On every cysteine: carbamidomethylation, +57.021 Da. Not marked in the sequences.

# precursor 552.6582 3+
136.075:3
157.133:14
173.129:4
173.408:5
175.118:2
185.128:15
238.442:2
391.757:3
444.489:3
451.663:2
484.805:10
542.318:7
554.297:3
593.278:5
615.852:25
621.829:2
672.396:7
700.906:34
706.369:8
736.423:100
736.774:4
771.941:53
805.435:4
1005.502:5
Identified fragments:
m/z 175.118: y1 +R
m/z 391.757: y7++
m/z 484.805: y9++ +SV
m/z 542.318: y10++ +D
m/z 615.852: y11++ +F
m/z 672.396: y12++ +L
m/z 700.906: y13++ +G
m/z 736.423: y14++ +A
m/z 771.941: y15++ +A
m/z 185.128: b2 +IA
m/z 157.133: a2
Candidate: IAAGLFDSVGRPLALR - 0.99
Calculated mass: 1654.9519 Da | Explained intensity: 84% | Taxon: Ferrimicrobium acidiphilum

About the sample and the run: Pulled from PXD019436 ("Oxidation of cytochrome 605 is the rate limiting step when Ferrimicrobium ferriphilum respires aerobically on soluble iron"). Source species: Ferrimicrobium acidiphilum DSM 19497. Recorded for this sample: strain: DSM 19497; material: cells. Digest: trypsin. MS/MS on Orbitrap Fusion, fragmentation by HCD.